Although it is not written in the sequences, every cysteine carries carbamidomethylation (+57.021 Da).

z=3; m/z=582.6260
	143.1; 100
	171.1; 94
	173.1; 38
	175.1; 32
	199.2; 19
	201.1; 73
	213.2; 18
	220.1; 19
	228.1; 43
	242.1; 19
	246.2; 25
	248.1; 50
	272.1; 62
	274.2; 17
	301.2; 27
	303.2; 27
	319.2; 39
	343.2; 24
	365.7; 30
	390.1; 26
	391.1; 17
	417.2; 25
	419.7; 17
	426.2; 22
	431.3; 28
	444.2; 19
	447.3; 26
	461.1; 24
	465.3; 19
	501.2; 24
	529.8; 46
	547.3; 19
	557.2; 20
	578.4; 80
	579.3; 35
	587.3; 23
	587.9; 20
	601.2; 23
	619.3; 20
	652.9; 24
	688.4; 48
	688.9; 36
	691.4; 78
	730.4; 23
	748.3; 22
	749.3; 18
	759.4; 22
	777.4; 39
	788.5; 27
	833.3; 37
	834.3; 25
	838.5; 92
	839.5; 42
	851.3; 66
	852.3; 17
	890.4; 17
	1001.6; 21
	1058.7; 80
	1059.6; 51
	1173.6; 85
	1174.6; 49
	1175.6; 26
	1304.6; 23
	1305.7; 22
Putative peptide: VAAEAMDGYFIFKQR, probability 99%
Modified residues: none | Theoretical neutral mass: 1744.8607 Da | Precursor mass error: -2.6 ppm | Explained intensity: 54% | Bonds covered: 12 of 14 | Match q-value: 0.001 | Stretches of unproven order: V1-A2, E4-A5
Fragment annotation: {"a2": 143.1, "b2": 171.1, "y6": 838.5, "y9": 1173.6, "y4": 578.4, "y8": 1058.7, "y5": 691.4, "y8+i": 1059.6, "y9+i": 1174.6, "b7 or y11^2": 688.4, "y8^2": 529.8, "y6+i": 839.5, "b14-H2O^2": 777.4, "y4+i": 579.3, "y1": 175.1, "y3": 431.3, "y2": 303.2, "y13^2": 788.5, "a4": 343.2, "y7^2": 501.2, "y10^2": 652.9, "y9^2": 587.3, "y10": 1304.6, "y10+i": 1305.7, "y7": 1001.6, "b3": 242.1, "y6^2": 419.7}

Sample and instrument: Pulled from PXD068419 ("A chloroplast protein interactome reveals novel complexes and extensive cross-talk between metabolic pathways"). Sampled organism(s): Chlamydomonas reinhardtii. The sample: material: cells; genotype: expressing Venus-3xFLAG-tagged chloroplast protein; treatment: anti-FLAG affinity purification; medium: TP medium, air bubbling, 150 umol photons m-2 s-1 light; extract: FLAG pull-down eluate, in-gel tryptic digest. Digestion was done with trypsin. Instrument of acquisition: Orbitrap Fusion Lumos. Fragment m/z values are accurate only to about 0.5.